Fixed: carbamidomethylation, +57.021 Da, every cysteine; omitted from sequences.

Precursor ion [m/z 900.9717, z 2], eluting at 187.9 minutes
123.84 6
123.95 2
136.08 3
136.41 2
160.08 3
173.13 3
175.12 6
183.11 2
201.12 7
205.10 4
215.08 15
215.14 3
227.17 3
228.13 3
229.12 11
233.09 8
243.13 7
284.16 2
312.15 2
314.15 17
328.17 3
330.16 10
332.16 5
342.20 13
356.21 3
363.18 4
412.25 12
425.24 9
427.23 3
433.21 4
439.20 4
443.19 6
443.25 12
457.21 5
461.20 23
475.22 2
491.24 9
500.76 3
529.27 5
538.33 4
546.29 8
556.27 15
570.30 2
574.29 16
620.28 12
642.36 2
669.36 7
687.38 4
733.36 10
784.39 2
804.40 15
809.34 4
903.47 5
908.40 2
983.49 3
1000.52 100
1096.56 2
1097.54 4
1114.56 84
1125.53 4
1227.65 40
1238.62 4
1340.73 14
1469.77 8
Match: MTVELINPVAIEQGMR
P(correct): 0.99
Chemical formula: C77H133N21O24S2
Calculated monoisotopic mass: 1799.9274 Da
Precursor error: +0.8 ppm
Intensity explained: 86%
Bonds covered: 13 of 15
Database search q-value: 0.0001
Observed mass: 1799.929 Da
Stretches of unproven order: M1-T2, G14-M15
Matched peaks: 173.13 (internal-TV-CO), 175.12 (y1), 183.11 (internal-TV-H2O), 201.12 (internal-TV), 205.10 (a2), 215.08 (b2-H2O), 215.14 (internal-EL-CO), 227.17 (internal-LI), 228.13 (internal-IN), 229.12 (internal-VE), 233.09 (b2), 243.13 (internal-EL), 312.15 (internal-TVE-H2O), 314.15 (b3-H2O), 330.16 (internal-TVE), 332.16 (b3), 342.20 (internal-VEL), 356.21 (internal-ELI), 363.18 (y3), 433.21 (a4), 443.19 (b4-H2O), 443.25 (internal-TVEL), 461.20 (b4), 491.24 (y4), 500.76 (y9²⁺), 546.29 (a5), 556.27 (b5-H2O), 574.29 (b5), 620.28 (y5), 669.36 (b6-H2O), 687.38 (b6), 733.36 (y6), 784.39 (b7-NH3), 804.40 (y7), 903.47 (y8), 983.49 (y9-NH3), 1000.52 (y9), 1096.56 (y10-H2O), 1097.54 (y10-NH3), 1114.56 (y10), 1227.65 (y11), 1340.73 (y12), 1469.77 (y13)

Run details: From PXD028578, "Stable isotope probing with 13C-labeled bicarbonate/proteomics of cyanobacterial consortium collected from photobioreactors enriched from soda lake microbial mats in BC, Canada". Recorded for this sample: organism: cyanobacterial consortium (Candidatus Phormidium alkaliphilum with heterotrophic bacteria); material: cell pellet; treatment: 13C-bicarbonate (2% 13C); setting: stirred photobioreactor, 16:8 h light:dark. Digestion: trypsin. The measurements used Q Exactive as the mass spectrometer and HCD for fragmentation.